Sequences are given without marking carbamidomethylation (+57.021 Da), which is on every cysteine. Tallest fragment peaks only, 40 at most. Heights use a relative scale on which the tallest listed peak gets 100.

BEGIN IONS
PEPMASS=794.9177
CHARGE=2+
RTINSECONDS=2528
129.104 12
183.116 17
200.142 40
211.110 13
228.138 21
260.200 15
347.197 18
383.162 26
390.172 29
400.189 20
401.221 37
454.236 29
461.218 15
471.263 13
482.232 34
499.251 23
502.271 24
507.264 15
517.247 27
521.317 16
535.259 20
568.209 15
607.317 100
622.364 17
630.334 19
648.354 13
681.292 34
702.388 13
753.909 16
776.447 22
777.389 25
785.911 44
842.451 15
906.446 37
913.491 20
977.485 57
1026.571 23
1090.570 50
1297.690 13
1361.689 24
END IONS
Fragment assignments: 401.221 is y3 +PER, 502.271 is y4 +T, 702.388 is y6 +SI, 906.446 is y8 +GM(+15.99), 977.485 is y9 +A, 1090.570 is y10 +I, 1361.689 is y13 +DGV, 228.138 is b2 +QV, 400.189 is b4 +DG, 842.451 is y8-CH4SO, 913.491 is y9-CH4SO, 1026.571 is y10-CH4SO, 1297.690 is y13-CH4SO, 211.110 is b2-NH3, 383.162 is b4-NH3, 482.232 is b5-NH3, 200.142 is a2, 785.911 is precursor-H2O++
Possible sequences: {"QVDGVIAGM(+15.99)SITPER": "99%"}
Calculated monoisotopic mass: 1587.7927 Da; Mass error: +17.7 ppm; Intensity explained: 50%; Bonds covered: 8 of 14; Protein match: Glutamine ABC transporter substrate-binding protein GlnH (BTBSAS_90038, A0A1D2L6T5); Location: 91-105; Organism: Brochothrix thermosphacta; Neutral mass: 1587.821 Da; Residues the ladder does not order: Q1-V2, D3-G4, G8-M9, S10-I11, P13-R15

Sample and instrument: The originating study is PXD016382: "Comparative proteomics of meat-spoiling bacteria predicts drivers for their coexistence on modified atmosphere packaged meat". The sample: material: bacterial cells; medium: meat simulation medium; time: exponential growth phase. Digestion protease: trypsin. Instrument: Q Exactive HF-X, HCD.